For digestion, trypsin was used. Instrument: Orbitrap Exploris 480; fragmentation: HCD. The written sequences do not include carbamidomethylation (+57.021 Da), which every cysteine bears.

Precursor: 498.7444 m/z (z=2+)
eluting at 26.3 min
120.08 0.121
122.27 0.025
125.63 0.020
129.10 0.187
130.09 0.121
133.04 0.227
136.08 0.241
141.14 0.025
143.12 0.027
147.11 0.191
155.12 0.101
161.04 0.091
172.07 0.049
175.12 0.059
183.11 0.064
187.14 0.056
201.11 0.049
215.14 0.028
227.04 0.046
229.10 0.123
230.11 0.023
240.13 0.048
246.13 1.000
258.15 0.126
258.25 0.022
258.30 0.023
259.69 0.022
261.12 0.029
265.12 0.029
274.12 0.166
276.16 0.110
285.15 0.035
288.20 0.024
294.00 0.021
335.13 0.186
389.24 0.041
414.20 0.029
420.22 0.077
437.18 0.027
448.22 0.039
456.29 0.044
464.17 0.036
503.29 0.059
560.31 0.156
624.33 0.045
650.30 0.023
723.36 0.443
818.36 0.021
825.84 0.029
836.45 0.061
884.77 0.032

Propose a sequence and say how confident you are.
CLYGNIEK
Posterior probability: 99%

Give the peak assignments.
129.10 y1-H2O
130.09 y1-NH3
133.04 a1
136.08 imm(Y)
147.11 y1
172.07 int GN
246.13 a2
258.15 y2-H2O
274.12 b2
276.16 y2
285.15 int GNI
335.13 int YGN
389.24 y3
414.20 int GNIE
437.18 b3
448.22 int LYGN
503.29 y4
560.31 y5
723.36 y6
836.45 y7

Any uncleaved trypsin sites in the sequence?
Zero missed sites.